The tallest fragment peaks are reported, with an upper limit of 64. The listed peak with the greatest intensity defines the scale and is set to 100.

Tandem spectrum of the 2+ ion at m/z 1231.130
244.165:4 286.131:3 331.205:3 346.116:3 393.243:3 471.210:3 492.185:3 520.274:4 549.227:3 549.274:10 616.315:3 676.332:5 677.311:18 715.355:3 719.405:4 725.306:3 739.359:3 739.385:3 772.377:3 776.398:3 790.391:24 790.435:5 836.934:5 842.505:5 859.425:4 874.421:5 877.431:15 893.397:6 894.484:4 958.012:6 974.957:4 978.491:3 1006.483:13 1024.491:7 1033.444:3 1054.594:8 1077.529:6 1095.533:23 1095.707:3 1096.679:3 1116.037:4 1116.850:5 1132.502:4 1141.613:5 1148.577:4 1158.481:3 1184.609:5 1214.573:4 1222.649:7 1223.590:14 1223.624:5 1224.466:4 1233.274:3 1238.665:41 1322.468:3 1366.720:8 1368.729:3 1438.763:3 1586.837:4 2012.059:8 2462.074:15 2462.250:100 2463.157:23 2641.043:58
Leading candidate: DVAYVEISFAQPSPDPTLSLGVR - good
Modified residues: none
Matched intensity: 34%
Bond coverage: 10 of 22
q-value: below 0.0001
Precursor neutral mass: 2460.245 Da
Residues the ladder does not order: D1-E6, P14-D15, P16-L20, G21-R23
Peak annotations: 331.205: y3 | 677.311: b6 | 772.377: b7-H2O | 790.391: b7 | 842.505: y8 | 859.425: b8-H2O | 877.431: b8 | 1006.483: b9-H2O | 1024.491: b9 | 1054.594: y10 | 1077.529: b10-H2O | 1095.533: b10 | 1141.613: y11 | 1223.590: b11 | 1238.665: y12 | 1366.720: y13

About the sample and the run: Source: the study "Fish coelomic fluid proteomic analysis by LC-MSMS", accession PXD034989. Digestion: trypsin. MS/MS acquired on timsTOF Pro.